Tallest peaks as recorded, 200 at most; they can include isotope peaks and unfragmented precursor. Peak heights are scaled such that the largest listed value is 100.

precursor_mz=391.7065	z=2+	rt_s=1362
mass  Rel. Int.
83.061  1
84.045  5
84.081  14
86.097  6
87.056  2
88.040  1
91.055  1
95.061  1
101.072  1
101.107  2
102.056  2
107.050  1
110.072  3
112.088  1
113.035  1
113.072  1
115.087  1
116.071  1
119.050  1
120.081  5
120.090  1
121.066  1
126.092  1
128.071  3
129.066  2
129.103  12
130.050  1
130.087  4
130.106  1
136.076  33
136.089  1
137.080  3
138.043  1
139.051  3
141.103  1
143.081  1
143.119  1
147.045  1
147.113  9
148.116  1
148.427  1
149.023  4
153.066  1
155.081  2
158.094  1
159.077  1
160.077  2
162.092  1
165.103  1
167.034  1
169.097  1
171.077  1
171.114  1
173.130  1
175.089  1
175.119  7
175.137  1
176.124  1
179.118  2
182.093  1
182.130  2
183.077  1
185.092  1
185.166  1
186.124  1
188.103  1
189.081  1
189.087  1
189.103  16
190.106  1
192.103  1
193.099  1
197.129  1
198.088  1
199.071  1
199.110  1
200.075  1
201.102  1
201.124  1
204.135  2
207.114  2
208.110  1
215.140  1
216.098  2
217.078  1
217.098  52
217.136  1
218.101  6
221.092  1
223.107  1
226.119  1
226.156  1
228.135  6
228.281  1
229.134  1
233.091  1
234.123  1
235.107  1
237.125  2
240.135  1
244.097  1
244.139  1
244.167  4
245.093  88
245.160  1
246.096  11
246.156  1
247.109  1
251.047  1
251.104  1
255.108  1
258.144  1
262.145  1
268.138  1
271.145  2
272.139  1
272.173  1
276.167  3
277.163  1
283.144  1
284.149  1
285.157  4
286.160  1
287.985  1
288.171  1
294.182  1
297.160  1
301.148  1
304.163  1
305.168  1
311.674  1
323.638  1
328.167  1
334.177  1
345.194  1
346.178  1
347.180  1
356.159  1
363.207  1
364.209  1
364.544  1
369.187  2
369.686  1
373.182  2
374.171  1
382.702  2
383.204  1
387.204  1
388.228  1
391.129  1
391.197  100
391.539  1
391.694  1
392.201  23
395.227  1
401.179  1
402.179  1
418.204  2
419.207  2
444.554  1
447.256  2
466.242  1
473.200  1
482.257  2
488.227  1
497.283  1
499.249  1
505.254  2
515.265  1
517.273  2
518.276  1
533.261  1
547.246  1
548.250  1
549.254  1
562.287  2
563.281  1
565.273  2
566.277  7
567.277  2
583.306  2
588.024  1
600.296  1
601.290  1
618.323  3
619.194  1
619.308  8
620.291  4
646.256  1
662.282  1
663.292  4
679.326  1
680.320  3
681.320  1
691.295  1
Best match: QATSTFK, probability 90%
Modifications: none
Formula: C34H55N9O12
Theoretical neutral mass: 781.3970 Da
Precursor error: +1.8 ppm
Bonds covered: 5 of 6
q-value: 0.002
Protein: Integrin beta (100313947, D1MBK3)
Protein positions: 820-826
Order not fixed by the main ion series: Q1-A2
Fragment matches: y1 +K 147.113; y2 +F 294.182; y3 +T 395.227; y4 +S 482.257; y5 +T 583.306; b3 +QAT 301.148; y1-H2O 129.103; y1-NH3 130.087; y5-NH3 566.277; b2-H2O 182.093; b2-NH3 183.077; b3-H2O 283.144; a1 101.072; parent-H2O++ 382.702; Imm-Q-NH3 84.045; Imm-K-NH3 84.081; Imm-K 101.107; Imm-F 120.081; y1-H2O 13C 130.106; y1 13C 148.116; parent-H2O++ 13C 383.204; y5-NH3 13C 567.277

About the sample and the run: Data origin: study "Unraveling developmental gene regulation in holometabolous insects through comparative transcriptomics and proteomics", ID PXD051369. Organism of origin: Bombyx mori. The peptides result from digestion with trypsin. Spectra were recorded on Orbitrap Exploris 480 using HCD fragmentation.